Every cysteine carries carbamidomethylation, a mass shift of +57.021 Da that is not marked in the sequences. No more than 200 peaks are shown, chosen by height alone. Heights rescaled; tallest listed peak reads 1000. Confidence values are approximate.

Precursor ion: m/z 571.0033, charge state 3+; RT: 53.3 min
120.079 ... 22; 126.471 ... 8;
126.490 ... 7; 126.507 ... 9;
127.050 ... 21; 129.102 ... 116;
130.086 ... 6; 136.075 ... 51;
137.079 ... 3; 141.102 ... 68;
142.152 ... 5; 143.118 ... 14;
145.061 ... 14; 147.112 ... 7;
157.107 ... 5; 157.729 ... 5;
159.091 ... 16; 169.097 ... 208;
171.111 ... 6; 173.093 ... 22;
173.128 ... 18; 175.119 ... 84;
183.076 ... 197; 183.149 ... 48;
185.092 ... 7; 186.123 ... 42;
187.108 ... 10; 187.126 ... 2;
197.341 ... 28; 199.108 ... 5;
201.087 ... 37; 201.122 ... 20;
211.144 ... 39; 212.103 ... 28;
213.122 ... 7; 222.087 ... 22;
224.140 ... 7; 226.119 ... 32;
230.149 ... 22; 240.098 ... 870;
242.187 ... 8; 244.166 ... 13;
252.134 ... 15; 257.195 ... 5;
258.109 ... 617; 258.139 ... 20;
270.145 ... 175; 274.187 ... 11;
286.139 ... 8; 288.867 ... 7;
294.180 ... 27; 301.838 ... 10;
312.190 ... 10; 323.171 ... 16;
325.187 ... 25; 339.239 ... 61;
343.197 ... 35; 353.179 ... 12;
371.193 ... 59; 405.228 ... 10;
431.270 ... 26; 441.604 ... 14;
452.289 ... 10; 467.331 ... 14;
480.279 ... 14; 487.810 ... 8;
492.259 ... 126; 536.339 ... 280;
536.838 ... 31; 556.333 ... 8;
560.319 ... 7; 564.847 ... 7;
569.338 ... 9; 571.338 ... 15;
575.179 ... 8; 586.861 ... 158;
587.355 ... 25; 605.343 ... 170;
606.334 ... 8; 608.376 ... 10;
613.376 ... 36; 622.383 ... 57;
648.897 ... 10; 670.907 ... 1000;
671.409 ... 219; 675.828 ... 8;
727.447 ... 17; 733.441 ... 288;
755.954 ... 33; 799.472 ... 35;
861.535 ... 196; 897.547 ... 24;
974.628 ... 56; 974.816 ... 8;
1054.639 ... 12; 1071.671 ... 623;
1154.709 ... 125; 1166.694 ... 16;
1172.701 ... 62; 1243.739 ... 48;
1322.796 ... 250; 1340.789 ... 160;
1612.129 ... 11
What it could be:
1. [Acetyl]-ASGLPATPLKKISMVR: 0.99
Modified residues: acetylation on the N-terminus; Elemental formula: C76H135N21O21S; Monoisotopic mass: 1709.9862 Da; Bonds covered: 15 of 15; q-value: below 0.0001; Source protein: VOC domain-containing protein (SMACR_03010, A0A8S8ZFN0); Protein's organism: Sordaria macrospora; Measured neutral mass: 1709.988 Da; Order not shown by the fragments: none
Assigned peaks: 175.119 is y1, 274.187 is y2, 405.228 is y3, 492.259 is y4, 605.343 is y5, 733.441 is y6, 861.535 is y7, 431.270 is y7++, 974.628 is y8, 487.810 is y8++, 1071.671 is y9, 536.339 is y9++, 586.861 is y10++, 622.383 is y11++, 670.907 is y12++, 727.447 is y13++, 755.954 is y14++, 799.472 is y15++, 201.087 is b2, 258.109 is b3, 371.193 is b4, 157.107 is y1-H2O, 1054.639 is y9-NH3, 1154.709 is y10-H2O, 613.376 is y11-H2O++, 1322.796 is y12-H2O, 183.076 is b2-H2O, 240.098 is b3-H2O, 353.179 is b4-H2O, 173.093 is a2, 343.197 is a4, 127.050 is internal SG-H2O, 141.102 is internal PA-CO, 143.118 is internal GL-CO, 145.061 is internal SG, 169.097 is internal PA, 171.111 is internal GL, 173.128 is internal IS-CO, 183.149 is internal LP-CO, 199.108 is internal TP, 201.122 is internal IS, 211.144 is internal LP, 242.187 is internal LK, 252.134 is internal PAT-H2O, 257.195 is internal KK, 270.145 is internal PAT, 294.180 is internal TPL-H2O, 312.190 is internal TPL, 339.239 is internal PLK, 467.331 is internal PLKK, 480.279 is internal PATPL, 608.376 is internal PATPLK, 536.838 is y9++ isotope, 671.409 is y12++ isotope

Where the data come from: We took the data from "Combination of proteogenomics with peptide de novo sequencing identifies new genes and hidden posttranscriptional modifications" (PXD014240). The biological source of the sample is Sordaria macrospora. The sample: strain: R19027 (wild type); genotype: wild type; genome: PRJNA391581; material: mycelium; time: 7 days; medium: BMM liquid medium; method: trypsin digestion, pH 8. The digest was prepared with trypsin.